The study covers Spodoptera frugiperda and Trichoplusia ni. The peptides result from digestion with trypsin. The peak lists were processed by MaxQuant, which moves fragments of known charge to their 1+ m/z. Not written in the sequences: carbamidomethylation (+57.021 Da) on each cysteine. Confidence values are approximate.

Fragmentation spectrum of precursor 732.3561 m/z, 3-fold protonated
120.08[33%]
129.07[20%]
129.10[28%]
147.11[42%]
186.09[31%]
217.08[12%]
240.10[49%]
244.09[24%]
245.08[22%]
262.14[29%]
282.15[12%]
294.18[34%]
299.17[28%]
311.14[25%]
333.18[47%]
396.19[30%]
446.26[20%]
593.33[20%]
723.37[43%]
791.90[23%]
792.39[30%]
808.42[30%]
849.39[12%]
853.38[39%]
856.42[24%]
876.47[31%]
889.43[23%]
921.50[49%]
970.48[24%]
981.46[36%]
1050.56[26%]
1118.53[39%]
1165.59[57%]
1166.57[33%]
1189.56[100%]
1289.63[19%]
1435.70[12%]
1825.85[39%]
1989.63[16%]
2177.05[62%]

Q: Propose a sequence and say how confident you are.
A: QQLNEFFVAHKDEEWFK
Probability correct: 99%
Runners-up: none

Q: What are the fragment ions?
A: 1189.56 y(9) | 240.10 b(2)-NH3 | 147.11 y(1) | 1825.85 y(14) | 853.38 y(6) | 1118.53 y(8) | 981.46 y(7) | 294.18 y(2) | 120.08 immonium F | 792.39 y(12) 2+ M+1 | 129.10 y(1)-H2O | 856.42 y(13) 2+ | 889.43 b(7)-H2O | 791.90 y(12) 2+ | 1435.70 y(11) | 849.39 b(14)-H2O 2+

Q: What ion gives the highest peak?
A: The m/z 1189.56 peak is y(9), meaning the last 9 residues (AHKDEEWFK), charge 1+.

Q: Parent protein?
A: Serrate RNA effector molecule homolog (LOC118279610, A0A9R0DWT5, Spodoptera frugiperda), residues 178 to 194 (other genes whose proteins hold it: 2).